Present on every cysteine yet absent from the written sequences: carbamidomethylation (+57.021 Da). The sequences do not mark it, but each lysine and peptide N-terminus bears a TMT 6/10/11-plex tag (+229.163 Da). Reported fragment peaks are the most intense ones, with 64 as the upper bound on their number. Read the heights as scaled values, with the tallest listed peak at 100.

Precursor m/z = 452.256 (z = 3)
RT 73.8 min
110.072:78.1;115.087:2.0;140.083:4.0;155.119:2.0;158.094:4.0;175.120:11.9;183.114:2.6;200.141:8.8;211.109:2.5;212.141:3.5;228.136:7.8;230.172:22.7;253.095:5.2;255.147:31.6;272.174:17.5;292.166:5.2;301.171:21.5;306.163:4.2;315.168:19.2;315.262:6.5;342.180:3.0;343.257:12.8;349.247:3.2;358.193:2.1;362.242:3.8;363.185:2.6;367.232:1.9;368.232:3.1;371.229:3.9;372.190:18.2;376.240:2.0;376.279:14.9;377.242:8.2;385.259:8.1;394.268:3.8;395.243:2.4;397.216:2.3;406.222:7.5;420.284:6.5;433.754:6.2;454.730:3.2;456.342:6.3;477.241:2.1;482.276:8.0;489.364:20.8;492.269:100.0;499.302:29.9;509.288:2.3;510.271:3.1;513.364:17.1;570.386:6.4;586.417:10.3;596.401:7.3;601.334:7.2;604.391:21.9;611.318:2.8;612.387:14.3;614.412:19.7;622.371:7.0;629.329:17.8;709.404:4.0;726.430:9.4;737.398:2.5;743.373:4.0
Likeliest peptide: FDHNINLPR, high
PTMs: only the fixed ones | Molecular formula: C58[13C]4H96N17[15N]O16 | Monoisotopic mass: 1353.7356 Da | Share of listed intensity explained: 65% | Measured neutral mass: 1353.746 Da
Fragment matches: b2 492.269; Imm-H 110.072; y2-NH3 255.147; y4 499.302; intact tag 230.172; b3++ 315.168; b4++ 372.190; b3 629.329; y2 272.174; y5 612.387; y1 175.120; y6 726.430; NI-CO internal 200.141; b1 377.242; y3 385.259; y4-NH3 482.276; NI internal 228.136; a3 601.334; DH internal 253.095; b3-H2O++ 306.163; y6-NH3 709.404; b4 743.373; y1-NH3 158.094; a1 349.247; y3-NH3 368.232; NIN internal 342.180; b3-H2O 611.318; b4-H2O++ 363.185; b6-NH3++ 477.241

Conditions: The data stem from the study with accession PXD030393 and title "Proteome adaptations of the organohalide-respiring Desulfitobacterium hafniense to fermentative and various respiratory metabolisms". The sample was sourced from Desulfitobacterium hafniense DCB-2. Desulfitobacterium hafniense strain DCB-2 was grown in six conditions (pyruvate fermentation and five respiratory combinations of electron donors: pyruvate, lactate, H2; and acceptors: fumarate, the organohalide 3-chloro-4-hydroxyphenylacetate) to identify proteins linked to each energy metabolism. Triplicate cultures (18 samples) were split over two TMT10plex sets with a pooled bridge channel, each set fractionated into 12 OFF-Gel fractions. Conditions of this sample: strain: DCB-2; material: cells; extract: OFF-Gel peptide fraction; fraction: 09. Protease for the digest: trypsin. Tandem mass spectra were obtained on Orbitrap Fusion Lumos by means of HCD fragmentation.